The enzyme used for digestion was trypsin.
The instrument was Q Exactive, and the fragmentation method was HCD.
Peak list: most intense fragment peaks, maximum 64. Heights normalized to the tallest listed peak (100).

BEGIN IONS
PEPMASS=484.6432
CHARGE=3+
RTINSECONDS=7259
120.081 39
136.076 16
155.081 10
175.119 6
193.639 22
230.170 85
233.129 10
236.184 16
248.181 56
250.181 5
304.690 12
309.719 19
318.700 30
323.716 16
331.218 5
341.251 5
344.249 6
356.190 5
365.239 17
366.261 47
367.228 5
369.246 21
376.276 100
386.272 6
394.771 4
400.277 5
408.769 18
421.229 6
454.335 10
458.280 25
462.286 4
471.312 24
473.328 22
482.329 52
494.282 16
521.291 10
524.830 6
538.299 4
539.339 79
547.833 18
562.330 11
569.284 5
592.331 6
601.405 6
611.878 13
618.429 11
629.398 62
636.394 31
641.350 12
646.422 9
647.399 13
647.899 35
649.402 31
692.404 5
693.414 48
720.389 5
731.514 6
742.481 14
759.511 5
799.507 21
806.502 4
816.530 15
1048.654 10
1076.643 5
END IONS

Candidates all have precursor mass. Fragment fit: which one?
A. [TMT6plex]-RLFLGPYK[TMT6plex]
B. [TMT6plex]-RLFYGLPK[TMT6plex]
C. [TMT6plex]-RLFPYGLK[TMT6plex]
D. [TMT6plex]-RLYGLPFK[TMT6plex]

Answer: A
Counting the matched b and y ions gives 15 for A, 9 for B, 8 for C and 5 for D.

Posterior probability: 99%
Assignments:
120.081  Imm-F
136.076  Imm-Y
155.081  int(GP)
193.639  b1^2
230.170  intact tag
250.181  b2^2
318.700  y3^2
323.716  b3^2
376.276  y1
386.272  b1
408.769  b5^2
482.329  b2-NH3
539.339  y2
618.429  a3
629.398  b3-NH3
636.394  y3
646.422  b3
693.414  y4
731.514  a4
742.481  b4-NH3
759.511  b4
799.507  b5-NH3
806.502  y5
816.530  b5
1048.654  a7
1076.643  b7